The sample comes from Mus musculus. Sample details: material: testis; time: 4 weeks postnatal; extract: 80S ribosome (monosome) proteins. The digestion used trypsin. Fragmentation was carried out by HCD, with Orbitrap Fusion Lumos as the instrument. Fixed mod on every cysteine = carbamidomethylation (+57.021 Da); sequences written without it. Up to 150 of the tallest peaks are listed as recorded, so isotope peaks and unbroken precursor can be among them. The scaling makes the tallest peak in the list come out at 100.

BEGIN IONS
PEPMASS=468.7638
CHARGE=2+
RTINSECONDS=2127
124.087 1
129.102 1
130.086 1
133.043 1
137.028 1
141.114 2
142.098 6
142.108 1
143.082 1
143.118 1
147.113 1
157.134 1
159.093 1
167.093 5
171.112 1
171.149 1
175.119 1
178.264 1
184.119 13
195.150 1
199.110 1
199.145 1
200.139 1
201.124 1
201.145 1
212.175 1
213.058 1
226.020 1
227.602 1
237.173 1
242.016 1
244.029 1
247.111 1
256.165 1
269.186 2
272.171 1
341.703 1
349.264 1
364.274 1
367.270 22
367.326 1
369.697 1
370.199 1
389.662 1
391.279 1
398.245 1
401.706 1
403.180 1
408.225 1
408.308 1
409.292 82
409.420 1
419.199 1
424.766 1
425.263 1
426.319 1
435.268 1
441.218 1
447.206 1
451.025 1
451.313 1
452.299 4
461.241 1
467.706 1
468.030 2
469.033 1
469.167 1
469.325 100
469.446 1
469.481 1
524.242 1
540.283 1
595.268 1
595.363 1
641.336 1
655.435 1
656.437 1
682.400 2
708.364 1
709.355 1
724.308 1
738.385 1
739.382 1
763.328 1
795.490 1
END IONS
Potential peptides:
- VVPTVYMK [possible]
Observed mass: 935.513 Da
Annotated peaks: 129.102 -> y1-H2O, 130.086 -> y1-NH3, 147.113 -> y1, 171.149 -> a2, 199.145 -> b2, 369.697 -> y6^2, 370.199 -> y6^2 13C, 441.218 -> y3, 540.283 -> y4, 641.336 -> y5, 738.385 -> y6, 739.382 -> y6 13C